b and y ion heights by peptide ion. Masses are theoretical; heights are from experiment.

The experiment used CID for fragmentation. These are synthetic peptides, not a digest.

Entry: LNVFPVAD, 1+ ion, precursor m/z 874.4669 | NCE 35
1. 327.203 | 0.040 <b3>
2. 401.203 | 1.000 <y4>
3. 474.271 | 0.080 <b4>
4. 548.271 | 0.300 <y5>
5. 571.324 | 0.040 <b5>
6. 647.340 | 0.090 <y6>
7. 670.392 | 0.400 <b6>
8. 741.429 | 0.760 <b7>
9. 761.383 | 0.020 <y7>

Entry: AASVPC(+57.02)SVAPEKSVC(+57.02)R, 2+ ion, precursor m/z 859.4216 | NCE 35
1. 426.235 | 0.020 <b5>
2. 521.250 | 0.040 <y4>
3. 566.793 | 0.010 <y10++>
4. 586.265 | 0.020 <b6>
5. 646.808 | 0.020 <y11++>
6. 649.345 | 0.080 <y5>
7. 695.334 | 1.000 <y12++>
8. 744.869 | 0.080 <y13++>
9. 772.366 | 0.010 <b8>
10. 788.385 | 0.090 <y14++>
11. 823.903 | 0.020 <y15++>
12. 875.440 | 0.310 <y7>
13. 946.477 | 0.240 <y8>
14. 1045.546 | 0.050 <y9>
15. 1069.498 | 0.010 <b11>
16. 1132.578 | 0.080 <y10>
17. 1292.609 | 0.030 <y11>
18. 1389.661 | 0.500 <y12>

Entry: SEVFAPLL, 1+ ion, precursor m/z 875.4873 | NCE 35
1. 316.150 | 0.050 <b3>
2. 342.239 | 0.980 <y3>
3. 413.276 | 0.220 <y4>
4. 463.219 | 0.030 <b4>
5. 534.256 | 1.000 <b5>
6. 560.344 | 0.200 <y5>
7. 631.309 | 0.100 <b6>
8. 659.413 | 0.080 <y6>
9. 744.393 | 0.640 <b7>
10. 788.455 | 0.010 <y7>

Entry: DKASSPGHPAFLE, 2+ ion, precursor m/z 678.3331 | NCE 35
1. 244.129 | 0.070 <b2>
2. 261.145 | 0.140 <y2>
3. 315.166 | 0.110 <b3>
4. 385.695 | 0.010 <y7++>
5. 402.198 | 0.120 <b4>
6. 408.213 | 0.080 <y3>
7. 474.730 | 0.100 <b10++>
8. 489.230 | 0.260 <b5>
9. 521.254 | 0.010 <y10++>
10. 548.265 | 0.460 <b11++>
11. 556.772 | 0.010 <y11++>
12. 576.303 | 0.910 <y5>
13. 586.283 | 0.010 <b6>
14. 604.807 | 0.770 <b12++>
15. 620.820 | 0.230 <y12++>
16. 643.305 | 0.060 <b7>
17. 713.362 | 0.050 <y6>
18. 770.383 | 0.050 <y7>
19. 780.363 | 0.940 <b8>
20. 867.436 | 1.000 <y8>
21. 877.416 | 0.030 <b9>
22. 948.453 | 0.260 <b10>
23. 954.468 | 0.320 <y9>
24. 1041.500 | 0.450 <y10>
25. 1095.522 | 0.170 <b11>
26. 1112.537 | 0.520 <y11>
27. 1208.606 | 0.030 <b12>

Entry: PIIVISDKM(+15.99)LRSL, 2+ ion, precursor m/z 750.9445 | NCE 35
1. 211.144 | 0.030 <b2>
2. 324.228 | 0.430 <b3>
3. 375.235 | 0.090 <y3>
4. 382.228 | 0.010 <y6++>
5. 423.297 | 0.490 <b4>
6. 439.742 | 0.010 <y7++>
7. 483.258 | 0.040 <y8++>
8. 488.319 | 0.140 <y4>
9. 507.289 | 0.030 <b9++>
10. 536.381 | 0.230 <b5>
11. 539.800 | 0.080 <y9++>
12. 589.334 | 0.190 <y10++>
13. 623.413 | 0.070 <b6>
14. 635.354 | 0.220 <y5>
15. 641.881 | 0.550 <b11++>
16. 645.876 | 0.860 <y11++>
17. 685.397 | 0.190 <b12++>
18. 702.418 | 0.070 <y12++>
19. 738.440 | 0.170 <b7>
20. 763.449 | 0.540 <y6>
21. 866.535 | 0.090 <b8>
22. 878.476 | 0.230 <y7>
23. 965.508 | 1.000 <y8>
24. 1013.570 | 0.060 <b9>
25. 1078.593 | 0.770 <y9>
26. 1126.654 | 0.070 <b10>
27. 1177.661 | 0.360 <y10>
28. 1290.745 | 0.110 <y11>

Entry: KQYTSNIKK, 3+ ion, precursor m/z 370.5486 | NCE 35
1. 147.113 | 0.150 <y1>
2. 194.650 | 0.040 <y3++>
3. 251.671 | 0.130 <y4++>
4. 257.161 | 0.110 <b2>
5. 261.140 | 0.030 <b4++>
6. 275.208 | 0.130 <y2>
7. 295.187 | 0.050 <y5++>
8. 304.656 | 0.050 <b5++>
9. 345.711 | 0.100 <y6++>
10. 361.677 | 0.240 <b6++>
11. 388.292 | 0.160 <y3>
12. 418.219 | 0.050 <b7++>
13. 420.224 | 0.080 <b3>
14. 427.243 | 0.270 <y7++>
15. 482.267 | 1.000 <b8++>
16. 491.272 | 0.510 <y8++>
17. 502.335 | 0.180 <y4>
18. 521.272 | 0.070 <b4>
19. 589.367 | 0.100 <y5>
20. 608.304 | 0.040 <b5>
21. 690.414 | 0.050 <y6>
22. 722.347 | 0.040 <b6>
23. 835.431 | 0.030 <b7>